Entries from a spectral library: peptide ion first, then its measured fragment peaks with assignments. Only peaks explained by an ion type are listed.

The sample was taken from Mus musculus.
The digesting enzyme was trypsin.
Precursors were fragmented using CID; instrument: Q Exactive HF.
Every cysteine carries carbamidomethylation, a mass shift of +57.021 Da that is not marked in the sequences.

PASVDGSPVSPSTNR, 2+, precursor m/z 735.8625
355.198|4 <b4+>; 470.220|11 <b5+>
527.252|2 <b6+>; 574.293|14 <y5+>
596.266|6 <b7-H2O+>; 614.278|8 <b7+>
661.324|14 <y6+>; 726.862|2 <prec-H2O++>
727.348|3 <prec-NH3++>; 810.388|2 <b9+>
857.442|28 <y8+>; 897.432|5 <b10+>
944.480|2 <y9+>; 1001.510|5 <y10+>
1116.528|9 <y11+>; 1302.616|2 <y13+>
1470.714|100 <prec+>
Match confidence: 99%

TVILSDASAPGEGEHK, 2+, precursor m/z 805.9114
314.213|7 <b3+>; 427.295|8 <b4+>
753.353|45 <y7+>; 824.401|12 <y8+>
911.415|16 <y9+>; 982.469|13 <y10+>
1097.488|13 <y11+>; 1184.522|32 <y12+>
1297.606|7 <y13+>; 1410.688|36 <y14+>
1610.806|100 <prec+>
Match confidence: 99%